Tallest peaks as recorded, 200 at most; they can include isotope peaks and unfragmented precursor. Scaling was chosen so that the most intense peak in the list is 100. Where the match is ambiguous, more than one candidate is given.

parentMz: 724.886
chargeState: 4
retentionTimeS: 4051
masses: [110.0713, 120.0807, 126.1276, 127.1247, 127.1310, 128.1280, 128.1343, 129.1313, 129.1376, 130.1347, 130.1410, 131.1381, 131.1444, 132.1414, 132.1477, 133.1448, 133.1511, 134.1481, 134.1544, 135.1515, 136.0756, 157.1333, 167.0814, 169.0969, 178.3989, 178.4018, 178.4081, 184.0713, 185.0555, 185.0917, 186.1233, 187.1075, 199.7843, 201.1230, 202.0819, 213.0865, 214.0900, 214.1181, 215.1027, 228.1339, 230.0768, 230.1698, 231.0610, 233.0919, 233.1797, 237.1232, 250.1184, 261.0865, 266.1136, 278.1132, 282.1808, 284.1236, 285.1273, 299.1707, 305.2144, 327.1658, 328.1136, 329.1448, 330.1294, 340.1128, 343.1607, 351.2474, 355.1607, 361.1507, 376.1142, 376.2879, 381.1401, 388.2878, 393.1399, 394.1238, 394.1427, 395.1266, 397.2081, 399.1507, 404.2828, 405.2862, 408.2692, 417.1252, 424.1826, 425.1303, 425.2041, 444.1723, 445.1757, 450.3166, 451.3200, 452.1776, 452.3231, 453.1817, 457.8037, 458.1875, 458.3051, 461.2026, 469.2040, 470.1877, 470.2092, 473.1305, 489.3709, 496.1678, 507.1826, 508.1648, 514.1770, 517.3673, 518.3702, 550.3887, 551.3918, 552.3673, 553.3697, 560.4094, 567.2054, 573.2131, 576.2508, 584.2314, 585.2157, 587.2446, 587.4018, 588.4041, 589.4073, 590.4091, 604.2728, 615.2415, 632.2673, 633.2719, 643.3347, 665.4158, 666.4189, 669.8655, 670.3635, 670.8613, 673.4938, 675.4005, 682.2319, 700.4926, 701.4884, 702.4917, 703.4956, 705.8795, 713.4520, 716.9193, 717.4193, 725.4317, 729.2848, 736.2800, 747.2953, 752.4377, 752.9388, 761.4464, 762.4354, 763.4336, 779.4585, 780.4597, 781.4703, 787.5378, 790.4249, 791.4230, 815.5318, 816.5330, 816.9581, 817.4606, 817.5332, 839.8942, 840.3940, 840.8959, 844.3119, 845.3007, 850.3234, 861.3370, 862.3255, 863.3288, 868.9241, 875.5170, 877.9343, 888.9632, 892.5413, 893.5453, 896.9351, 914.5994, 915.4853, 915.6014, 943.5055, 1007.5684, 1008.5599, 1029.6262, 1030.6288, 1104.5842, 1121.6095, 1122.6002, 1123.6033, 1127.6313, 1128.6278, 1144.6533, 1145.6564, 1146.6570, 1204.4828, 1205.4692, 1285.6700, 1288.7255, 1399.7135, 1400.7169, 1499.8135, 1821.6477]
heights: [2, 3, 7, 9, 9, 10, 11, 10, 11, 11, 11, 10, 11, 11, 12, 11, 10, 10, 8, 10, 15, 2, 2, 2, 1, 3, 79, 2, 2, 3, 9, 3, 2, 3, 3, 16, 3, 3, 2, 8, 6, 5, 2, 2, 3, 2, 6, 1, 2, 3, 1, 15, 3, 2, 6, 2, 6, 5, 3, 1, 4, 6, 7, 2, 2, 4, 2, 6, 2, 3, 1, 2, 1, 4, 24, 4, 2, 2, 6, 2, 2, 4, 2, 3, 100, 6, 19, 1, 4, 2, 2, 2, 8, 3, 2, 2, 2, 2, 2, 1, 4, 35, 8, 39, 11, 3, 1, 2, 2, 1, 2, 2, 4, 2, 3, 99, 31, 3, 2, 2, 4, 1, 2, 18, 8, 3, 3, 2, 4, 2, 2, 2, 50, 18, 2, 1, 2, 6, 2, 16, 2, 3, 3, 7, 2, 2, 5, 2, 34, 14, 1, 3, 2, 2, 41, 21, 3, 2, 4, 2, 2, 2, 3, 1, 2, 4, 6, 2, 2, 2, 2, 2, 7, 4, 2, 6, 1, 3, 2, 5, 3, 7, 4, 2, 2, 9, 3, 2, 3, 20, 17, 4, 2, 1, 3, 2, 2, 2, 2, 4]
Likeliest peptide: [+304.2071]-VIAINVDDPDAANYNDINDVK[+304.2071]
Probability: 99%
Molecular formula: C114[13C]14H204N28[15N]4O43 | Theoretical neutral mass: 2895.5111 Da | Matched intensity: 75% | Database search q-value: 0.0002 | Observed mass: 2895.515 Da | Order taken from the database: P9-Y14
Peaks accounted for: reporter (126.1276), reporter (127.1247), reporter (127.1310), reporter (128.1280), reporter (128.1343), reporter (129.1313), reporter (129.1376), reporter (130.1347), reporter (130.1410), reporter (131.1381), reporter (131.1444), reporter (132.1414), reporter (132.1477), reporter (133.1448), reporter (133.1511), reporter (134.1481), reporter (134.1544), reporter (135.1515), imm. Y (136.0756), internal-DP-CO (185.0917), internal-NV-CO (186.1233), internal-VD-CO (187.1075), internal-ND-CO (202.0819), internal-DP (213.0865), internal-DP isotope (214.0900), internal-NV (214.1181), internal-VD (215.1027), internal-IN (228.1339), internal-ND (230.0768), internal-DD (231.0610), internal-NY-CO (250.1184), internal-NY (278.1132), internal-PDA (284.1236), internal-PDA isotope (285.1273), internal-AIN (299.1707), cleaved tag (305.2144), internal-DDP (328.1136), internal-NVD (329.1448), internal-VDD (330.1294), internal-NDI (343.1607), internal-PDAA (355.1607), a1 (376.2879), internal-YND (393.1399), internal-DPDA (399.1507), b1 (404.2828), b1 isotope (405.2862), internal-NVDD (444.1723), internal-NVDD isotope (445.1757), y1 (451.3200), y1 isotope (452.3231), internal-DIND (458.1875), internal-PDAAN (469.2040), internal-PDAAN isotope (470.2092), a2 (489.3709), internal-NYND (507.1826), b2 (517.3673), b2 isotope (518.3702), y2 (550.3887), y2 isotope (551.3918), a3 (560.4094), b3 (588.4041), b3 isotope (589.4073), b3 2nd isotope (590.4091), internal-PDAANY (632.2673), internal-PDAANY isotope (633.2719), y3 (665.4158), y3 isotope (666.4189), a4 (673.4938), b4 (701.4884), b4 isotope (702.4917), b4 2nd isotope (703.4956), y4-H2O (761.4464), y4-NH3 (762.4354), y4-NH3 isotope (763.4336), y4 (779.4585), y4 isotope (780.4597), a5 (787.5378), b5 (815.5318), b5 isotope (816.5330), b5 2nd isotope (817.5332), y5-NH3 (875.5170), y5 (892.5413), y5 isotope (893.5453), b6 (914.5994), b6 isotope (915.6014), y6 (1007.5684), b7 (1029.6262), b7 isotope (1030.6288), y7-NH3 (1104.5842), y7 (1121.6095), b8-NH3 (1127.6313), b8 (1144.6533), b8 isotope (1145.6564), b8 2nd isotope (1146.6570)

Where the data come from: The sample was prepared from Homo sapiens. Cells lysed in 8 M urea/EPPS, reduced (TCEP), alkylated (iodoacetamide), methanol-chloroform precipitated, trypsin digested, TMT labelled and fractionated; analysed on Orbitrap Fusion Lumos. The protein sample was treated with trypsin for digestion. Mass spectrometer: Orbitrap Fusion Lumos. Fragmentation method: HCD.